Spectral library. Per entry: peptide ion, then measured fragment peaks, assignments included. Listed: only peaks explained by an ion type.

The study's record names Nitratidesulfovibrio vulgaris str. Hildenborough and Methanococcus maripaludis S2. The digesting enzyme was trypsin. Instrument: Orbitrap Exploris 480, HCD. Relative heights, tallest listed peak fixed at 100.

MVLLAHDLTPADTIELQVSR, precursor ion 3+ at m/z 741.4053
104.0533|6 "imm M"
110.0716|5 "imm H"
141.1029|7 "int PA-CO"
169.0978|9 "int PA"
175.1200|12 "y1"
187.1449|8 "int LT-CO"
203.1223|22 "a2"
215.1404|9 "int LT"
217.0826|7 "int DT"
231.1175|15 "b2"
243.1347|11 "int IE"
262.1519|11 "y2"
284.1258|21 "int PAD"
344.2025|8 "b3"
361.2211|12 "y3"
371.1953|5 "int ELQ"
385.1732|13 "int TPAD"
489.2805|24 "y4"
602.3651|42 "y5"
605.8271|8 "y11-H2O++"
614.8328|14 "y11++"
665.3829|5 "b6"
680.8545|5 "b13-H2O++"
689.8600|10 "b13++"
713.3970|7 "y6-H2O"
731.4083|100 "y6"
780.4113|11 "b7"
844.4947|25 "y7"
893.4960|19 "b8"
945.5415|17 "y8"
976.5340|21 "b9-H2O"
994.5439|53 "b9"
1060.5703|22 "y9"
1131.6060|11 "y10"
1162.6359|6 "b11"
1228.6591|14 "y11"
1277.6681|8 "b12"
1360.7015|10 "b13-H2O"
1378.7102|7 "b13"
Posterior probability: 99%

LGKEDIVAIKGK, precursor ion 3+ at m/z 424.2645
129.1024|97 "y1-H2O"
143.1181|6 "a2"
147.1128|6 "y1"
171.1133|7 "b2"
186.1236|14 "y2-H2O"
187.1075|10 "y2-NH3"
204.1346|23 "y2"
258.6797|11 "y5++"
272.1421|10 "b5++"
308.2135|7 "y6++"
314.2191|10 "y3-H2O"
332.2294|44 "y3"
358.1590|6 "int EDI"
428.2513|6 "b4"
430.1949|10 "int GKED"
445.3138|33 "y4"
486.2554|5 "int KEDI"
515.2847|6 "a5"
516.3516|100 "y5"
525.2643|6 "b5-H2O"
543.2779|52 "b5"
579.3492|17 "y11++"
615.4218|27 "y6"
628.3664|11 "a6"
638.3491|6 "b6-H2O"
656.3627|72 "b6"
755.4257|7 "b7"
826.4659|5 "b8"
972.5818|9 "y9"
Posterior probability: 99%

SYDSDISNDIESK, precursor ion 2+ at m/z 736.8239
129.1025|12 "y1-H2O"
136.0757|10 "imm Y"
147.1132|4 "y1"
201.1242|2 "int IS"
203.0663|3 "int DS"
223.1082|100 "a2"
234.1455|12 "y2"
251.1031|26 "b2"
279.0980|7 "int YD"
300.0838|3 "int DSD-H2O"
315.1670|8 "int ISN"
317.1086|4 "int SND"
318.0932|6 "int DSD"
345.1777|7 "y3-H2O"
348.1196|2 "b3-H2O"
363.1882|10 "y3"
366.1303|22 "b3"
403.1824|3 "int SDIS"
430.1941|4 "int DISN"
435.1519|2 "b4-H2O"
453.1618|4 "b4"
476.2734|9 "y4"
550.1774|8 "b5-H2O"
568.1913|10 "b5"
591.2996|6 "y5"
663.2596|2 "b6-H2O"
705.3434|11 "y6"
792.3752|54 "y7"
905.4586|22 "y8"
1020.4871|17 "y9"
1089.5171|3 "y10-H2O"
1107.5226|31 "y10"
1204.5366|6 "y11-H2O"
1222.5465|47 "y11"
Posterior probability: 99%

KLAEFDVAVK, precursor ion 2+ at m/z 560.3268
101.1079|6 "a1"
120.0810|67 "imm F"
129.1025|100 "y1-H2O"
130.0869|10 "y1-NH3"
147.1130|19 "y1"
242.1870|6 "b2"
246.1823|7 "y2"
317.2211|6 "y3"
416.2867|11 "y4"
463.1839|5 "int AEFD"
551.8124|10 "parent-NH3++"
678.3863|9 "y6"
704.3608|11 "b6"
803.4292|6 "b7"
807.4292|8 "y7"
874.4660|13 "b8"
878.4628|44 "y8"
973.5396|6 "b9"
991.5514|24 "y9"
Posterior probability: 99%

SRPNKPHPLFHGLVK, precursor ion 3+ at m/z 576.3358
110.0715|10 "imm H"
129.1024|29 "y1-H2O"
130.0864|14 "y1-NH3"
147.1131|24 "y1"
183.1494|6 "int PL-CO"
211.1440|4 "int PL"
227.1143|13 "b2-NH3"
235.1195|6 "int PH"
244.1407|8 "b2"
246.1818|14 "y2"
340.6958|4 "b6++"
409.2257|100 "b7++"
416.2891|8 "y4"
455.2383|5 "b4"
455.7807|31 "y8++"
514.2947|7 "b9++"
552.2933|4 "int PLFHG"
553.3506|6 "y5"
570.3325|6 "parent-H2O+++"
570.6656|7 "parent-H2O+++ iso1"
574.3128|8 "int PNKPH"
583.3328|12 "b5"
587.8280|15 "b10++"
656.3590|10 "b11++"
665.3785|9 "int PLFHGL"
684.8690|40 "b12++"
700.4145|17 "y6"
741.4116|39 "b13++"
742.4275|12 "y13++"
789.4515|10 "a7"
790.9456|20 "b14++"
813.5033|9 "y7"
817.4448|36 "b7"
910.5536|53 "y8"
1047.6042|4 "y9"
1174.6445|3 "b10"
Posterior probability: 99%